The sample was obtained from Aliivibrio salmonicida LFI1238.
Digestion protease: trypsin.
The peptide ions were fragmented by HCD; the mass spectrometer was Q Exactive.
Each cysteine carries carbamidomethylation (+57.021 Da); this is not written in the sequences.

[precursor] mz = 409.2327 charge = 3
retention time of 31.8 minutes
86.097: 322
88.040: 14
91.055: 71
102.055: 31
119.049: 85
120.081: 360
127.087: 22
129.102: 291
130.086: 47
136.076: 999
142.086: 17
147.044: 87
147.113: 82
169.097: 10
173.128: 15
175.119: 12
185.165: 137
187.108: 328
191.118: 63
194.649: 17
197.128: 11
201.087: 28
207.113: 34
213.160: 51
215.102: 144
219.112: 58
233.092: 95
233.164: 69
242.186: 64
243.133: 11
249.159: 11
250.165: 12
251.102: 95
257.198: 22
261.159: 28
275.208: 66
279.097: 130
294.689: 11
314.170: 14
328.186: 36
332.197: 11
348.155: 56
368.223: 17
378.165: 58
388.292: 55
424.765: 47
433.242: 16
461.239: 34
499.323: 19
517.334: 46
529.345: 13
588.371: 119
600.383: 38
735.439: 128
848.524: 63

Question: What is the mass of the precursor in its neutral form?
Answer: 1224.676 Da, found by subtracting 1.00728 from the m/z and multiplying the difference by 3.

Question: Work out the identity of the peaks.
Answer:
147.11  y1+ +K
275.21  y2+ +K
388.29  y3+ +L
194.65  y3++
517.33  y4+ +E
588.37  y5+ +A
294.69  y5++
735.44  y6+ +F
368.22  y6++
848.52  y7+ +L
424.77  y7++
279.10  b2+ +YD
378.17  b3+ +V
129.10  y1-H2O+
130.09  y1-NH3+
257.20  y2-H2O+
499.32  y4-H2O+
250.17  y4-H2O++
251.10  a2+
185.17  int(VL-CO)
187.11  int(DV-CO)
191.12  int(FA-CO)
201.09  int(AE)
213.16  int(VL)
215.10  int(DV)
219.11  int(FA)
233.16  int(LF-CO)
242.19  int(LK)
243.13  int(EL)
261.16  int(LF)
314.17  int(AEL)
328.19  int(DVL)
332.20  int(LFA)
348.16  int(FAE)
461.24  int(LFAE)
86.10  imm. L/I
88.04  imm. D
102.06  imm. E
120.08  imm. F
136.08  imm. Y

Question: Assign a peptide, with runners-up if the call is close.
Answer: YDVLFAELKK - near certain

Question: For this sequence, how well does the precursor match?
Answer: The theoretical m/z is 409.2324, which gives an error of +0.7 ppm.

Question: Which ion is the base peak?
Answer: It is imm. Y at m/z 136.076: the immonium ion of tyrosine.

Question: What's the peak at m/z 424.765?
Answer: The ion y7++ accounts for m/z 424.765: the last 7 residues (LFAELKK), charge 2+.